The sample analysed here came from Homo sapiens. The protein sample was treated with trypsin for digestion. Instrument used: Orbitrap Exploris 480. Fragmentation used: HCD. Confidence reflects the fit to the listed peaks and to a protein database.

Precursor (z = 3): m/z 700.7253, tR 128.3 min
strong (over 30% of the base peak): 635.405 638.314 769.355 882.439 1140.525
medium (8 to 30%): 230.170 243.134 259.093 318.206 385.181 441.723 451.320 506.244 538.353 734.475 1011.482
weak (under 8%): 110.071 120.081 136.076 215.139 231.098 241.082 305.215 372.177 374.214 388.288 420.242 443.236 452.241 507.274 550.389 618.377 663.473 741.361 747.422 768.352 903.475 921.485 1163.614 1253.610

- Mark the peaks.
  y1 +K[+304.2071] (451.320), y2 +S (538.353), y3 +P (635.405), y3(2+) (318.206), y4 +V (734.475), b1 +[+304.2071]-D (420.242), b2 +S (507.274), b3 +M (638.314), b4 +M (769.355), b5 +I (882.439), b6 +E (1011.482), b7 +E (1140.525), b8 +L (1253.610), y3-NH3 (618.377), a4 (741.361), internal IE-CO (215.139), internal EE-CO (231.098), internal EE-H2O (241.082), internal IE (243.134), internal EE (259.093), internal IEE (372.177), intact tag (305.215)

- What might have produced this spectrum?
  [+304.2071]-DSMMIEELLVPSK[+304.2071] - 99%
Apparently also in the isolation window: [+304.2071]-EALESSLELYLVK[+304.2071]/3 at m/z 701.41, with y2 (550.389), y3 (663.473), b4 (747.422), b6 (921.485), b8 (1163.614)